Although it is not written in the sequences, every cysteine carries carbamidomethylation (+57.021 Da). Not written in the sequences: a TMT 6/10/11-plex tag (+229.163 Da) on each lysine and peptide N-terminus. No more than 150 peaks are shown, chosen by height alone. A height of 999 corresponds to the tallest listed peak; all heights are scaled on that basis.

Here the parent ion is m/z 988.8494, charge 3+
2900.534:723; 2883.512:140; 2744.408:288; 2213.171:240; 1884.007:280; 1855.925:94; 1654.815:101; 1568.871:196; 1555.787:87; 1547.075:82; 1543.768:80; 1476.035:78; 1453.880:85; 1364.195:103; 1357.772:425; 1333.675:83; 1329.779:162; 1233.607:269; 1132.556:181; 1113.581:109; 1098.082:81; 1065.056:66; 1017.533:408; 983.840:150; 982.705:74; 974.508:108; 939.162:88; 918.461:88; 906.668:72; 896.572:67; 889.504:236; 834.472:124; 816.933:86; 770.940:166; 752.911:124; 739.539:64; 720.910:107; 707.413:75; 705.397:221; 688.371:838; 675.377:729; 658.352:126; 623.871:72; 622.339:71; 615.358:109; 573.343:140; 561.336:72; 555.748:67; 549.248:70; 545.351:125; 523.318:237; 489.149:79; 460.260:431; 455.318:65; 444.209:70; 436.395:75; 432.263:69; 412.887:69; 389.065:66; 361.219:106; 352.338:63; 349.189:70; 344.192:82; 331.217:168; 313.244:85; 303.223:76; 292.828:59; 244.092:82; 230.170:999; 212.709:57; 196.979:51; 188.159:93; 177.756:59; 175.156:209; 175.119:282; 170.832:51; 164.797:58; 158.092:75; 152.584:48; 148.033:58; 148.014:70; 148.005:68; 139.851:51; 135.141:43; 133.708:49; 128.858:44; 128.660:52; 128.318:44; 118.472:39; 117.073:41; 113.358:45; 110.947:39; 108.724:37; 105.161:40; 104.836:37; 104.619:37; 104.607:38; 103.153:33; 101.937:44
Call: TEIDKPSQM[Oxidation]QVTDVQDNSISVR - 0.99
Formula: C118[13C]8H212N32[15N]2O45S
Error: -0.4 ppm
Share of listed intensity explained: 56%
Cleavages seen: 17 of 21
Taxon: Mus musculus
Stretches of unproven order: P6-S7, Q15-D16, S18-I19, S20-V21
Marked peaks: {"175.119": "y1", "361.219": "y3", "561.336": "y5", "675.377": "y6", "918.461": "y8", "1017.533": "y9", "1132.556": "y10", "1233.607": "y11", "331.217": "b1", "460.260": "b2", "573.343": "b3", "688.371": "b4", "523.318": "b5^2", "615.358": "b7^2", "1357.772": "b8", "752.911": "b9^2", "816.933": "b10^2", "974.508": "b13^2", "158.092": "y1-17", "344.192": "y3-17", "658.352": "y6-17", "1543.768": "y14-64", "2213.171": "y18-64", "1568.871": "b10-64", "1884.007": "b13-64", "303.223": "a1", "432.263": "a2", "545.351": "a3", "1329.779": "a8", "244.092": "internal QD", "444.209": "internal QVTD", "455.318": "internal KP", "230.170": "tag ion"}

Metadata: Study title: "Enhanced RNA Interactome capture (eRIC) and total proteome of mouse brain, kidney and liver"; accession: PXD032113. The sample was taken from Mus musculus. The sample: strain: C57BL/6J; genotype: wild type. The enzyme used for digestion was trypsin. The experiment used Orbitrap Fusion Lumos as its mass spectrometer.